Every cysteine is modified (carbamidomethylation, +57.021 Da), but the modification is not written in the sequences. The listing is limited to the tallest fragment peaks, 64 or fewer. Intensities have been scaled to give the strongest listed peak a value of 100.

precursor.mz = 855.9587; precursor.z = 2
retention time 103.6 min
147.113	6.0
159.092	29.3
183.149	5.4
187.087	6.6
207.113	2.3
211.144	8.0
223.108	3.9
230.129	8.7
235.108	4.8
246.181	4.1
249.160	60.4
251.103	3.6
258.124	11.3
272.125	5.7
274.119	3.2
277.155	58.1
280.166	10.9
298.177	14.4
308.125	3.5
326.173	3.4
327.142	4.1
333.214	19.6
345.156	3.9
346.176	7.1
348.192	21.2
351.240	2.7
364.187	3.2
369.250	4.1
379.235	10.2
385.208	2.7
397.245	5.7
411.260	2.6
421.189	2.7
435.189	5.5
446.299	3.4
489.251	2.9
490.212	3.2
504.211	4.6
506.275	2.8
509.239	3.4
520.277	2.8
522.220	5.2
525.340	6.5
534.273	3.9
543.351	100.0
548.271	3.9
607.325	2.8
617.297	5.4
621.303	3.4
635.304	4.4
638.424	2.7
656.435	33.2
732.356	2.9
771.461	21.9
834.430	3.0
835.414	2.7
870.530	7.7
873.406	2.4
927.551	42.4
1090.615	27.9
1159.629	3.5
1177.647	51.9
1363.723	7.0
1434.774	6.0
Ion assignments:
y1 +K: 147.113
y2 +V: 246.181
y3 +S: 333.214
y4 +L: 446.299
y5 +P: 543.351
y6 +L: 656.435
y7 +D: 771.461
y8 +V: 870.530
y9 +G: 927.551
y10 +Y: 1090.615
y11 +S: 1177.647
y12 +W: 1363.723
y13 +A: 1434.774
b2 +LY: 277.155
b3 +A: 348.192
b4 +W: 534.273
b5 +S: 621.303
y5-H2O: 525.340
y6-H2O: 638.424
y11-H2O: 1159.629
a2: 249.160
a4: 506.275
LP-CO internal: 183.149
YA-CO internal: 207.113
LP internal: 211.144
SY-CO internal: 223.108
AW-CO internal: 230.129
YA internal: 235.108
SY internal: 251.103
AW internal: 258.124
GVD internal: 272.125
WS internal: 274.119
PLS-H2O internal: 280.166
PLS internal: 298.177
SYG internal: 308.125
DLP internal: 326.173
AWS internal: 345.156
GVDL internal: 385.208
PLSV internal: 397.245
LPLS internal: 411.260
YAW internal: 421.189
YGVD internal: 435.189
imm(W): 159.092
Rank 1: LYAWSYGVDLPLSVK
Probability correct: 99%
Modified residues: none; Chemical formula: C83H123N17O22; Monoisotopic mass: 1709.9029 Da; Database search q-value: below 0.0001; Precursor neutral mass: 1709.903 Da; Order not shown by the fragments: L1-Y2

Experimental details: Recorded for this sample: organism: Cuerna striata; material: spermatostyles (pooled from several males); extract: SDS-PAGE gel slice, in-gel tryptic digest; fraction: gel slice 3. Proteolysis: trypsin. The data come from Orbitrap Fusion Lumos.